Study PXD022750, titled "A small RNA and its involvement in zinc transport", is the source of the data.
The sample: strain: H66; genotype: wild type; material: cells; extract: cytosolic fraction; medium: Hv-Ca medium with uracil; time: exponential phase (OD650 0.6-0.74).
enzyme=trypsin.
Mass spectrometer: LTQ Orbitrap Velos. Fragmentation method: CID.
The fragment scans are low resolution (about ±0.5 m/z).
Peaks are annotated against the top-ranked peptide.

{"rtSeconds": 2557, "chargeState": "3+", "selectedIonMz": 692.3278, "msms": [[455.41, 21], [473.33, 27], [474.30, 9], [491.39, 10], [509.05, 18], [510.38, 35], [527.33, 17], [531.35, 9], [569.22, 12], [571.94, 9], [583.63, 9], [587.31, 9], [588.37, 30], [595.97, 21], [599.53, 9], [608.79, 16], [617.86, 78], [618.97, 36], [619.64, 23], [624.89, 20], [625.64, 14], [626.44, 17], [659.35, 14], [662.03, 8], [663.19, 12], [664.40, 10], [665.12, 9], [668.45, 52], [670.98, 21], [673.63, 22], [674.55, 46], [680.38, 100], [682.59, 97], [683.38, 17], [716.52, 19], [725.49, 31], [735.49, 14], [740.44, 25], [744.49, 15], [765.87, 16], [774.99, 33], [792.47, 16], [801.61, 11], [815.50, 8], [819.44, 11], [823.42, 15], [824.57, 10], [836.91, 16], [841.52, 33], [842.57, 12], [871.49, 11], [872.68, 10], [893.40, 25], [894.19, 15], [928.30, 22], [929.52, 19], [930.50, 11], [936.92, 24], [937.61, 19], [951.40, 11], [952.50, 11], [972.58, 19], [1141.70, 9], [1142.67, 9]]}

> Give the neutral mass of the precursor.
Multiplying (m/z − 1.00728) by 3 gives a neutral mass of 2073.962 Da.

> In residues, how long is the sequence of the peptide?
21 residues long.

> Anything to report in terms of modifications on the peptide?
Yes, this peptide has oxidation on M15.

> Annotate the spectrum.
y5: 531.35
y6: 588.37
y8: 792.47
y11 2+: 569.22
y12 2+: 617.86
y13 2+: 668.45
y14 2+: 725.49
y15 2+: 774.99
b6: 527.33
b7: 626.44
b8: 740.44
b9: 841.52
b14 2+: 670.98
b15 2+: 744.49
b17 2+: 801.61
b18 2+: 836.91
b19 2+: 893.40
y7 or b15-H2O 2+: 735.49
b9 M+1: 842.57

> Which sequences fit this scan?
- ALGADVVNTPTEDGM(+15.99)GGAIDR (99%)

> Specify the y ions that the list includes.
y5, y6, y8, y11, y12, y13, y14 and y15.

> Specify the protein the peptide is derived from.
PLP-dependent cysteine synthase family protein (JK351_01670, A0A8T5BXA9), residues 110 to 130 (not unique: other genes encoding it, 1).

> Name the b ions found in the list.
b6, b7, b8, b9, b14, b15, b17, b18 and b19.

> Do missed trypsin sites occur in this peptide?
There are none.